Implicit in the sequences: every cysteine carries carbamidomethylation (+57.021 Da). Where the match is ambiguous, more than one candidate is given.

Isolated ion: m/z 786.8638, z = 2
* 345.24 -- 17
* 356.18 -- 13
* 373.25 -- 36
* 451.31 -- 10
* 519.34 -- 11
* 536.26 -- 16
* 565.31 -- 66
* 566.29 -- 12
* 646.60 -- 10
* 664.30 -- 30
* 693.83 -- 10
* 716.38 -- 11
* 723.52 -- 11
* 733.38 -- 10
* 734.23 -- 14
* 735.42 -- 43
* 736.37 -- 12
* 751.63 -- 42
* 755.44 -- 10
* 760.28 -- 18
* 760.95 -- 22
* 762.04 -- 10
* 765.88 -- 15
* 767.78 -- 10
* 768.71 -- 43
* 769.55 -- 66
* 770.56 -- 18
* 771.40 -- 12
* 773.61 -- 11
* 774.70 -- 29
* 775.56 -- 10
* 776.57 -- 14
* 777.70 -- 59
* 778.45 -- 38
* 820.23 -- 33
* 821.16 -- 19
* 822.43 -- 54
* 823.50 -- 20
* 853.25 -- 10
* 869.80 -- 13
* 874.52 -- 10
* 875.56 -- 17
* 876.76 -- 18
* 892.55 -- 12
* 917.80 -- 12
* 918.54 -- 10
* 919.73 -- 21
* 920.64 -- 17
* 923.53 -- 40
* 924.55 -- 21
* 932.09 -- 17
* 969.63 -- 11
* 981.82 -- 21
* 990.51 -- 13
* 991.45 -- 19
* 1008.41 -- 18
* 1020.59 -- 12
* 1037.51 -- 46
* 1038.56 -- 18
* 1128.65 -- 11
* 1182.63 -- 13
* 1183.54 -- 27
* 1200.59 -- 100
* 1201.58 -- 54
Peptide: WWYNTSAVNFER (99%)
Mods: none
Theoretical neutral mass: 1571.7157 Da
Mass error: -1.7 ppm
Matched intensity: 54%
Measured neutral mass: 1571.713 Da
Ion assignments: 345.24 is a2; 373.25 is b2; 451.31 is y3; 519.34 is y9(2+); 536.26 is b3; 565.31 is y4; 566.29 is y4 M+1; 664.30 is y5; 693.83 is y11(2+); 733.38 is b5-H2O; 734.23 is b5-NH3; 735.42 is y6; 736.37 is y6 M+1; 777.70 is parent-H2O(2+); 822.43 is y7; 823.50 is y7 M+1; 923.53 is y8; 924.55 is y8 M+1; 990.51 is b8-H2O; 991.45 is b8-NH3; 1008.41 is b8; 1037.51 is y9; 1038.56 is y9 M+1; 1182.63 is y10-H2O; 1183.54 is y10-NH3; 1200.59 is y10; 1201.58 is y10 M+1

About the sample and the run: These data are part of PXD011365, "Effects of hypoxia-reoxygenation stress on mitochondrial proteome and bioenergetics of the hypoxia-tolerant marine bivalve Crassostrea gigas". The origin of the sample is Magallana gigas. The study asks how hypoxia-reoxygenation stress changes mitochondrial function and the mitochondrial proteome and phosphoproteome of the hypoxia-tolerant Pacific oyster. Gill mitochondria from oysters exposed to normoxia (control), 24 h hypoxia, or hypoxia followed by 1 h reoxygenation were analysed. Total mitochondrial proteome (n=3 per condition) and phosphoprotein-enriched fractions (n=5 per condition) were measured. Conditions of this sample: material: gill mitochondria; extract: phosphoprotein-enriched mitochondrial proteins. The enzyme used for digestion was trypsin. The fragment scans are low resolution (about ±0.5 m/z).